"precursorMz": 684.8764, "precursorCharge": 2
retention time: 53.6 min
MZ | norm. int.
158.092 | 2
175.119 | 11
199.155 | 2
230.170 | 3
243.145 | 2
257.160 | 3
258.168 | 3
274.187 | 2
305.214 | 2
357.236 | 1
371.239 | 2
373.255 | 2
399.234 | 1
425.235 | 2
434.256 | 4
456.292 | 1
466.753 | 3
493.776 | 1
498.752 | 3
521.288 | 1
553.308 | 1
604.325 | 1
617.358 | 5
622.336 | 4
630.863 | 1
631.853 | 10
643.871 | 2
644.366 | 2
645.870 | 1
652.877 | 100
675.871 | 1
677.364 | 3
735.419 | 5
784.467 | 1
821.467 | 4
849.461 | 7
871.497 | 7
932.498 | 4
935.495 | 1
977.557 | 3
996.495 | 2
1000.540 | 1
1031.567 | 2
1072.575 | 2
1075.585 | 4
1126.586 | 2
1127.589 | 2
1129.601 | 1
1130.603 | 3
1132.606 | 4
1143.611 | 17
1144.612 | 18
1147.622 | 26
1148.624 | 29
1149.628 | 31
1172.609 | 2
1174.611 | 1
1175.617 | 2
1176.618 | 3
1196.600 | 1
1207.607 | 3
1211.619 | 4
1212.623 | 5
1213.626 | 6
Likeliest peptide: (+304.21)-ESTLNM(+15.99)VVR (high, 90%)
Mods: a TMTpro tag on the N-terminus and oxidation on M6
Formula: C51[13C]7H102N14[15N]2O19S
Calculated monoisotopic mass: 1367.7403 Da
Error: -1.5 ppm
Intensity explained: 44%
Cleavages seen: 8 of 8
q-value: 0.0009
Taxon: Homo sapiens
Stretches of unproven order: none
Annotation: 652.877 parent-CH4SO^2, 175.119 y1, 871.497 y8-CH4SO, 849.461 b5, 735.419 b4, 932.498 b6-CH4SO, 434.256 b1, 821.467 a5, 622.336 b3, 257.160 y2-NH3, 1176.618 b8-H2O, 1031.567 b7-CH4SO, 996.495 b6, 373.255 y3, 274.187 y2, 158.092 y1-NH3, 305.214 intact tag, 521.288 b2, 935.495 y8, 784.467 y7-CH4SO, 604.325 b3-H2O, 456.292 y4-CH4SO, 675.871 parent-H2O^2

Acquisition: Organism: Homo sapiens. The proteins underwent trypsin digestion. Spectra were acquired by HCD fragmentation; the instrument was Orbitrap Exploris 480.